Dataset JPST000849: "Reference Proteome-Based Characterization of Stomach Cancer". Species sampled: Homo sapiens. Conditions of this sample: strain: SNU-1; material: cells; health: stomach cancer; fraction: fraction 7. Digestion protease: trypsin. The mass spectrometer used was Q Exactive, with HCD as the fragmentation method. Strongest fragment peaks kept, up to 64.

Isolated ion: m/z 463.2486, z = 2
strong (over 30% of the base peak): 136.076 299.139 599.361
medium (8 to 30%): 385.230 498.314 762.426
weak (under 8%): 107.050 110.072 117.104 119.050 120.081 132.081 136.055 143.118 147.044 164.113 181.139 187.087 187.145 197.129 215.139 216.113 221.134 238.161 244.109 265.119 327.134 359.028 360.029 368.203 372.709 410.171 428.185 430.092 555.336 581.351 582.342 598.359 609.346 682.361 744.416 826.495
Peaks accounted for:
* 181.139 = y1
* 238.161 = y2
* 385.230 = y3
* 498.314 = y4
* 599.361 = y5
* 762.426 = y6
* 327.134 = b2
* 428.185 = b3
* 164.113 = y1-NH3
* 221.134 = y2-NH3
* 368.203 = y3-NH3
* 581.351 = y5-H2O
* 744.416 = y6-H2O
* 372.709 = y6-H2O^2
* 410.171 = b3-H2O
* 299.139 = a2
* 187.145 = internal TL-CO
* 197.129 = internal TL-H2O
* 215.139 = internal TL
* 265.119 = internal YT
* 120.081 = immonium F
* 136.076 = immonium Y
Candidates:
- YYTLFGR[+6.0201] - 99%
Formula: C39[13C]6H62N10O11; Calculated monoisotopic mass: 924.4801 Da; Mass error: +2.8 ppm; Share of listed intensity explained: 88%; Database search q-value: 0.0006; Precursor neutral mass: 924.483 Da